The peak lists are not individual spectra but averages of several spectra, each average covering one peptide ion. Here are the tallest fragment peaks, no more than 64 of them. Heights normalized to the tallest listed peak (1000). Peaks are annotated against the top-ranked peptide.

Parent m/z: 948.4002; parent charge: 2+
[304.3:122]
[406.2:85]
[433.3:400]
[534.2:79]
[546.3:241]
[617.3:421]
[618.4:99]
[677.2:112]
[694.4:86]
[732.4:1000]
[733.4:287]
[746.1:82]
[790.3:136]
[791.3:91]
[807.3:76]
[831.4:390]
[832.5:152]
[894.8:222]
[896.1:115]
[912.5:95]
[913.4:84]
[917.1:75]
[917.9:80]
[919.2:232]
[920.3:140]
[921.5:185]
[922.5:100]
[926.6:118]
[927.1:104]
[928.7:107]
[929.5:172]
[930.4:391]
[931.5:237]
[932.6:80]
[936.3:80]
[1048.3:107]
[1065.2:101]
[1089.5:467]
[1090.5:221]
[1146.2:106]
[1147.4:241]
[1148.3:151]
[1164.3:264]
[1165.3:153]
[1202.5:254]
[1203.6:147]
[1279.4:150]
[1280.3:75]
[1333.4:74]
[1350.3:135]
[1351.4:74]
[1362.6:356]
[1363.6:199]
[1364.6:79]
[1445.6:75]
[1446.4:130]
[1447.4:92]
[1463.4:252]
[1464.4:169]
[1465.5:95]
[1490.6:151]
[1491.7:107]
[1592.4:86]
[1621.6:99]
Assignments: y2 +ER = 304.3, y3 +E = 433.3, y4 +L = 546.3, y5 +A = 617.3, y6 +D = 732.4, y7 +V = 831.4, y9 +EE = 1089.5, y10 +L = 1202.5, y11 +C(+57.02) = 1362.6, y12 +Q = 1490.6, y12²⁺ = 746.1, y13 +M = 1621.6, b3 +C(+57.02)NM = 406.2, b4 +Q = 534.2, b5 +C(+57.02) = 694.4, b6 +L = 807.3, b7 +E = 936.3, b8 +E = 1065.2, b9 +V = 1164.3, b10 +D = 1279.4, b11 +A = 1350.3, b12 +L = 1463.4, b5-NH3 = 677.2, b6-NH3 = 790.3, b7-NH3 = 919.2, b8-NH3 = 1048.3, b9-NH3 = 1147.4, b11-NH3 = 1333.4, b12-H2O = 1445.6, y5 13C = 618.4, y6 13C = 733.4, y7 13C = 832.5, b7-NH3 13C = 920.3, y9 13C = 1090.5, b9-NH3 13C = 1148.3, b9 13C = 1165.3, y10 13C = 1203.6, b10 13C = 1280.3, b11 13C = 1351.4, y11 13C = 1363.6, b12 13C = 1464.4, y12 13C = 1491.7
Shortlist:
  C(+57.02)NMQC(+57.02)LEEVDALEER (prob. 99%)
Modifications: carbamidomethylation on C1 and carbamidomethylation on C5
Elemental formula: C74H122N22O30S3
Bonds covered: 12 of 14
Protein: Thiopurine S-methyltransferase (Tpmt, Q9Z0T0)
Position in protein: 207-221
Organism: Rattus norvegicus
Stretches of unproven order: C1-N2, E14-R15

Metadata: Sample: Rattus norvegicus. MS2 fragmentation method: CID. The fragment scans are low resolution (about ±0.5 m/z).